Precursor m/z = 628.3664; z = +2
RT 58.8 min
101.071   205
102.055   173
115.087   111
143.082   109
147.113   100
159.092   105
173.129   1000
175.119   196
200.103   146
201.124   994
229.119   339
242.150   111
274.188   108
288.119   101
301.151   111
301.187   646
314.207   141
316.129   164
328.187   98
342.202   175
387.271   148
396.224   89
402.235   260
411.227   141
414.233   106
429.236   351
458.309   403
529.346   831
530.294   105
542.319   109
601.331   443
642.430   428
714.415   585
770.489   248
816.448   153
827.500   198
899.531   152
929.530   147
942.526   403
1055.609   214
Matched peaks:
147.113	y_1 +K
301.187	y_3 +PG
402.235	y_4 +T
530.294	y_5 +Q
601.331	y_6 +A
714.415	y_7 +L
827.500	y_8 +I
942.526	y_9 +D
1055.609	y_10 +L
201.124	b_2 +SL
314.207	b_3 +L
429.236	b_4 +D
542.319	b_5 +I
411.227	b_4-H2O
173.129	a_2
200.103	internal-AQ
229.119	internal-LD
301.151	internal-AQT
342.202	internal-LLD
414.233	internal-LAQT
101.071	immonium Q
Candidates:
1) SLLDILAQTPGK, high, 99%
PTMs: none; Bond coverage: 9 of 11; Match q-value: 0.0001; From protein: Slr1968 protein (slr1968, P74108); Residues: 433-444; Protein's organism: Synechocystis sp.; Observed mass: 1254.718 Da

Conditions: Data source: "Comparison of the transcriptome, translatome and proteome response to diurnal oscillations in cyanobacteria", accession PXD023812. The sample was prepared from Synechocystis sp. PCC 6803 substr. GT-I. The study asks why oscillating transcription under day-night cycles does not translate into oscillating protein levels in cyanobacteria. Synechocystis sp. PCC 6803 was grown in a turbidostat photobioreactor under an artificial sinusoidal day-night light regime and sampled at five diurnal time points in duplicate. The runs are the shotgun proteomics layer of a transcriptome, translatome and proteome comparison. Experimental condition: strain: PCC 6803 substrain GT-I; material: cells; medium: BG-11; setting: turbidostat photobioreactor, artificial day-night light regime, 7% CO2. Digestion enzyme: trypsin. MS/MS on Q Exactive HF, fragmentation by HCD.